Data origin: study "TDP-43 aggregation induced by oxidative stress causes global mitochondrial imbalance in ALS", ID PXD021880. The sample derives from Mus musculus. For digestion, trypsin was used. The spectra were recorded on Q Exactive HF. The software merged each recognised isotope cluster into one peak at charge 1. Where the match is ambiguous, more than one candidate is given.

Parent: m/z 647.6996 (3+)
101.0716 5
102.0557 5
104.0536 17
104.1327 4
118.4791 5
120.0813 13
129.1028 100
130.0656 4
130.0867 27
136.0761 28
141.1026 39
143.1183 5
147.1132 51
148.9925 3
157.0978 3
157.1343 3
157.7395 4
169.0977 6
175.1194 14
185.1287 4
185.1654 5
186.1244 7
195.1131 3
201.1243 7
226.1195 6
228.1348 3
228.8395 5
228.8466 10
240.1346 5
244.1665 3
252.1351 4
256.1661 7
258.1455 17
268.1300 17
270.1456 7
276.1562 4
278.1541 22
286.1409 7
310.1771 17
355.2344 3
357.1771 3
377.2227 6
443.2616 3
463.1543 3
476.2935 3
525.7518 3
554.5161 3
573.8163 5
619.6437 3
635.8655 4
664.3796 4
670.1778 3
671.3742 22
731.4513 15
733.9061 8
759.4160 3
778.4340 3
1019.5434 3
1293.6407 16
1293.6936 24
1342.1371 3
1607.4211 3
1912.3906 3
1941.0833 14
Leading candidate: K(cam)TVGVEPAADGKGVVVVMK, favoured, 65%; (cam)-KTVGVEPAADGKGVVVVMK, outside chance, 20%
The fragments leave the site open.
Source protein: Large ribosomal subunit protein eL28 (Rpl28, P41105)
Taxon: Mus musculus
Measured neutral mass: 1940.077 Da
Fragment matches (best match):
y1-H2O+	129.1028
y1+	147.1132
y1-NH3+	130.0867
y2+	278.1541
b6+	671.3742
int. GVE-H2O	268.1300
int. TVG	258.1455
imm(M)	104.0536
y7+	731.4513
prec+	1941.0833
b2-NH3+	270.1456
int. VGV	256.1661
int. GVE	286.1409
y3+	377.2227
imm(E)	102.0557
int. PAA	240.1346
y13++	635.8655
int. GVVV	355.2344
y4+	476.2935
y16++	778.4340
b4+	443.2616